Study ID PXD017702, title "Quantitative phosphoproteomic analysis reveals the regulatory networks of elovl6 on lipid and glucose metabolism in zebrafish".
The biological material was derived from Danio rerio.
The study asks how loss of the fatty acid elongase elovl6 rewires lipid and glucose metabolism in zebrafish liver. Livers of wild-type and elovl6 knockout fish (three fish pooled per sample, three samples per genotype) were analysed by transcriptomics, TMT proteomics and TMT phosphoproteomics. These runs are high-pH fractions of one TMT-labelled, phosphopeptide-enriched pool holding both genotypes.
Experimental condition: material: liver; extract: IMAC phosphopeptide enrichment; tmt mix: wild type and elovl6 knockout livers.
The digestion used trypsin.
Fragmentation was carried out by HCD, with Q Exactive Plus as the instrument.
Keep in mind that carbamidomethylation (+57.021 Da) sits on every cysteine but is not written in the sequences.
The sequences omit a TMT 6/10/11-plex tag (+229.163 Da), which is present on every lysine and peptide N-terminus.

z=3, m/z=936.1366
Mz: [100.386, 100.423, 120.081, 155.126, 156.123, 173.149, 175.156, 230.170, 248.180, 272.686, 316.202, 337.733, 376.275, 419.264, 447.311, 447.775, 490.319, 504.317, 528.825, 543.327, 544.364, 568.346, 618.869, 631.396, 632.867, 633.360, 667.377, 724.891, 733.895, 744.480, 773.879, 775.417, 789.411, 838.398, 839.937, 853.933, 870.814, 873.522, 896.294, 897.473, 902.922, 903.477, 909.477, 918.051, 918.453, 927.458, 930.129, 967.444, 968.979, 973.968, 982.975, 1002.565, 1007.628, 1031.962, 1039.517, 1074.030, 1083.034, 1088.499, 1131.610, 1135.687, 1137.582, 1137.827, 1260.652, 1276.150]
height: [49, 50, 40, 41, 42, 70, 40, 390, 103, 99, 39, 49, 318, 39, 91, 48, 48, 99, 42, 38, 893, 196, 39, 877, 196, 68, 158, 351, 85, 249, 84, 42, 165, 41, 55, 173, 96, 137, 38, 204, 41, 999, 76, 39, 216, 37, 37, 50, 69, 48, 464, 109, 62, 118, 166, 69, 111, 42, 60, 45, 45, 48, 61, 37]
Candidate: SKYGLQES[Phospho]DEEEEISPAK [99%]
Modified residues: phosphorylation on S8
Elemental formula: C110[13C]12H196N24[15N]3O45P
Calculated monoisotopic mass: 2805.3930 Da
Precursor mass error: -1.8 ppm
Intensity explained: 81%
Backbone bonds with an ion: 15 of 17
From protein: Nuclear pore complex protein Nup98-Nup96 (nup98, E7F981)
Protein positions: 882-899
Taxon: Danio rerio
Neutral mass: 2805.388 Da
Order not shown by the fragments: S1-K2, S8-D9
Matched peaks:
376.28 → y1
447.31 → y2
544.36 → y3
272.69 → y3++
631.40 → y4
316.20 → y4++
744.48 → y5
873.52 → y6
1002.57 → y7
1131.61 → y8
1260.65 → y9
337.73 → b2++
419.26 → b3++
447.78 → b4++
1007.63 → b5
504.32 → b5++
1135.69 → b6
568.35 → b6++
632.87 → b7++
773.88 → b9++
838.40 → b10++
902.92 → b11++
967.44 → b12++
1031.96 → b13++
1088.50 → b14++
667.38 → b8-H3PO4++
724.89 → b9-H3PO4++
789.41 → b10-H3PO4++
853.93 → b11-H3PO4++
918.45 → b12-H3PO4++
982.98 → b13-H3PO4++
1039.52 → b14-H3PO4++
1083.03 → b15-H3PO4++
903.48 → precursor-H3PO4+++
930.13 → precursor-H2O+++
230.17 → cleaved tag